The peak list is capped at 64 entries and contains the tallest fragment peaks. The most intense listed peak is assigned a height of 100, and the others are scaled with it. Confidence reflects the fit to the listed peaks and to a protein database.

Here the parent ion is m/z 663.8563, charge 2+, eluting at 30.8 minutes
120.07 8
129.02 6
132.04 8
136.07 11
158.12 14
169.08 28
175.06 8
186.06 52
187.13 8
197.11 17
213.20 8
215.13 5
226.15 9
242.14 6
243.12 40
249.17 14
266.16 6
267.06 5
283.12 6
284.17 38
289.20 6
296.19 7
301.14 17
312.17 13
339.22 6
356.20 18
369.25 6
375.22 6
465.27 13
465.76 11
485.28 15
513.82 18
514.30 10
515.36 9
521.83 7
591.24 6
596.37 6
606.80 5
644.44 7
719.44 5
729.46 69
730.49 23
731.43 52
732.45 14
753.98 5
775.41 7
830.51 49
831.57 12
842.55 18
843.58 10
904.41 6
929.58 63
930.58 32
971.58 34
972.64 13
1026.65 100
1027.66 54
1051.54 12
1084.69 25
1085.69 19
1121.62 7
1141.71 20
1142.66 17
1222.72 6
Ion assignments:
175.06	y1+ +R
289.20	y2+ +N
515.36	y4+ +IL
644.44	y5+ +E
731.43	y6+ +S
830.51	y7+ +V
929.58	y8+ +V
465.27	y8++
1026.65	y9+ +P
513.82	y9++
1141.71	y10+ +D
606.80	y11++ +A
186.06	b2+ +NA
301.14	b3+ +D
596.37	b6+ +PVV
169.08	b2-NH3+
283.12	b3-H2O+
284.17	b3-NH3+
158.12	a2+ or y1-NH3+
732.45	y6+ isotope
831.57	y7+ isotope
930.58	y8+ isotope
1027.66	y9+ isotope
1142.66	y10+ isotope
Candidate: NADPVVSEILNR (99%)
Precursor error: +3.1 ppm; Matched intensity: 55%; Cleavages seen: 10 of 11; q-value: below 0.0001; Species: Nitrosopumilus maritimus; Residues whose order the peaks leave open: none

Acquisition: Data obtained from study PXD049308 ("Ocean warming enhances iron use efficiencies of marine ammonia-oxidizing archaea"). Species: Nitrosopumilus maritimus SCM1. Conditions of this sample: strain: SCM1; material: whole cells; medium: trace metal clean medium with 1 mM ammonia. Digestion enzyme: trypsin. Mass spectrometer: Orbitrap Fusion. Fragment m/z values are accurate only to about 0.5.